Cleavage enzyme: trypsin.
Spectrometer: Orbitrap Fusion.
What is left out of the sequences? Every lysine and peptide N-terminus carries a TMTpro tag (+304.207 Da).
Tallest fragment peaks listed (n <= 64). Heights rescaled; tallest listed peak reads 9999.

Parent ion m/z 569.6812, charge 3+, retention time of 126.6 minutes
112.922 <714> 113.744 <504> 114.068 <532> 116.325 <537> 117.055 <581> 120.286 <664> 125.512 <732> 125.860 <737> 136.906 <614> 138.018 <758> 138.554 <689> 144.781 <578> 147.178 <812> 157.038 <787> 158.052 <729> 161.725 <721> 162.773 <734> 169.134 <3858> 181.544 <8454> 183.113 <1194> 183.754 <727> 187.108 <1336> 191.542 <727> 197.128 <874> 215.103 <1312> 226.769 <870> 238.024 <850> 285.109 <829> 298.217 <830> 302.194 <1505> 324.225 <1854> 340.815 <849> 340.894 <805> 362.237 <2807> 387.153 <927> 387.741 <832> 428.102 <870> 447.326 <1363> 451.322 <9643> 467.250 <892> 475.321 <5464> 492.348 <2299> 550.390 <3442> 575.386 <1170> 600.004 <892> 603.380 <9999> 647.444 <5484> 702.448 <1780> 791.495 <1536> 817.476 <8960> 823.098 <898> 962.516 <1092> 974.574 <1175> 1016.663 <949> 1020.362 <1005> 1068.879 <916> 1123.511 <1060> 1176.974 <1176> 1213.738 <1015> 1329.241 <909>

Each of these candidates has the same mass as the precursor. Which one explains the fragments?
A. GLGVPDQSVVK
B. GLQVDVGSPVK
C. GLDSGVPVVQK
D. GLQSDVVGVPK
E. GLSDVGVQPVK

GLQVDVGSPVK (B). Compare the matched b and y ions: 4 for A, 10 for B, 3 for C, 6 for D and 6 for E.

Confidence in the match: 99%
Explained peaks: [(603.380, "b3"), (451.322, "y1"), (817.476, "b5"), (647.444, "y3"), (475.321, "b2"), (169.134, "int(PV-CO)"), (550.390, "y2"), (362.237, "b1"), (324.225, "y3 2+"), (702.448, "b4"), (791.495, "y5"), (447.326, "a2"), (187.108, "int(VD-CO)"), (215.103, "int(VD)"), (575.386, "a3"), (197.128, "int(PV)"), (387.741, "y5-NH3 2+")]